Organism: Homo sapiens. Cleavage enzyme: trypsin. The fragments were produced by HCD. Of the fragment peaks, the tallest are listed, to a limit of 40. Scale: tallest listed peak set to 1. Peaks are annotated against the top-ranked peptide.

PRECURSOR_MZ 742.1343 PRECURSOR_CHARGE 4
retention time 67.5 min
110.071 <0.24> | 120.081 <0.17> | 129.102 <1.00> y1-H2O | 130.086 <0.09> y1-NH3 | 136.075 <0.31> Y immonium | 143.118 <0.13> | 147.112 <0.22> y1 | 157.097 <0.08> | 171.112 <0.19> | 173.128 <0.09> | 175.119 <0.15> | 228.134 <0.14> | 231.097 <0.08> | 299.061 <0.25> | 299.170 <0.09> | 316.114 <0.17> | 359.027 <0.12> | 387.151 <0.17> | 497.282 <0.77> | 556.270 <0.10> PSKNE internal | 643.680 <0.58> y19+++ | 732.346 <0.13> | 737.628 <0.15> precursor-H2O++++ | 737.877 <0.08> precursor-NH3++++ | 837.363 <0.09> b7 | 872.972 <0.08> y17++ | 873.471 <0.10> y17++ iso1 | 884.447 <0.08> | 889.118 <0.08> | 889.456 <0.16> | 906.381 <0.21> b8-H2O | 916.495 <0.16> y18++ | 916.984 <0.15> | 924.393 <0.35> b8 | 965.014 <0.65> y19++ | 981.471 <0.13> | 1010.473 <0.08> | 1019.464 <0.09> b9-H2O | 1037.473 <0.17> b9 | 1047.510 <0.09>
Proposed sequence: KYSEVDDSLPSGGEKPSKNETGLLSSIK - 60%
Measured neutral mass: 2964.508 Da